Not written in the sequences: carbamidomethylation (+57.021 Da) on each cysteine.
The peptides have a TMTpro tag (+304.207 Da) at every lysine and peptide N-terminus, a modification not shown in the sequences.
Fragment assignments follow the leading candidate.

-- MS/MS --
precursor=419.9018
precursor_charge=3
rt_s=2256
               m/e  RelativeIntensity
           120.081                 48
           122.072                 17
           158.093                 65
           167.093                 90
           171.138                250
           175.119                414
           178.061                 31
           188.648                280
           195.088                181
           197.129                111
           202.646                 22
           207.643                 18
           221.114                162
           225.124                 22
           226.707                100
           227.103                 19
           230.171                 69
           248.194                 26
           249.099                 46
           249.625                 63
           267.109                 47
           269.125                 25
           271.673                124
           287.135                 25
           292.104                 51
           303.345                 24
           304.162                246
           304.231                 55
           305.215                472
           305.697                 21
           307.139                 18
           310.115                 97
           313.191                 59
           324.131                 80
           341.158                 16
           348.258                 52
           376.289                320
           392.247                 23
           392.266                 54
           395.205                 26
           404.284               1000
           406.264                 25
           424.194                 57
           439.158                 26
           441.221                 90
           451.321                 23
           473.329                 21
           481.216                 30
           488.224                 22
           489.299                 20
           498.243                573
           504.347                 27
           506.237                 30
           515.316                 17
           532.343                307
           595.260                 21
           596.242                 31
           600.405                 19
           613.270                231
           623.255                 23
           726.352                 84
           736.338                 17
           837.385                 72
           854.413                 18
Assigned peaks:
- y1, 175.119
- y2, 304.162
- y3, 441.221
- y3++, 221.114
- y4, 498.243
- y4++, 249.625
- y5, 613.270
- y5++, 307.139
- y6, 726.352
- y7, 854.413
- b1, 404.284
- b2, 532.343
- y1-NH3, 158.093
- y2-NH3, 287.135
- y3-NH3, 424.194
- y4-NH3, 481.216
- y5-H2O, 595.260
- y5-NH3, 596.242
- y7-NH3, 837.385
- b2-NH3, 515.316
- a1, 376.289
- a2, 504.347
- int(GH-CO), 167.093
- int(GH), 195.088
- int(HE-H2O), 249.099
- int(HE), 267.109
- int(DGH), 310.115
- int(GHE), 324.131
- int(DGHE), 439.158
- intact tag, 305.215
First choice: VQLDGHER
Confidence: very strong
Alternatives: -
Error: +3.0 ppm | Cleavages seen: 7 of 7 | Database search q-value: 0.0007 | Protein's organism: Rattus norvegicus

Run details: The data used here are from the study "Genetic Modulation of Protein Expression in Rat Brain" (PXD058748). Sample from Rattus norvegicus. The sample: material: whole brain. Proteolytic enzyme: trypsin. Spectra were acquired by HCD fragmentation; the instrument was Orbitrap Fusion.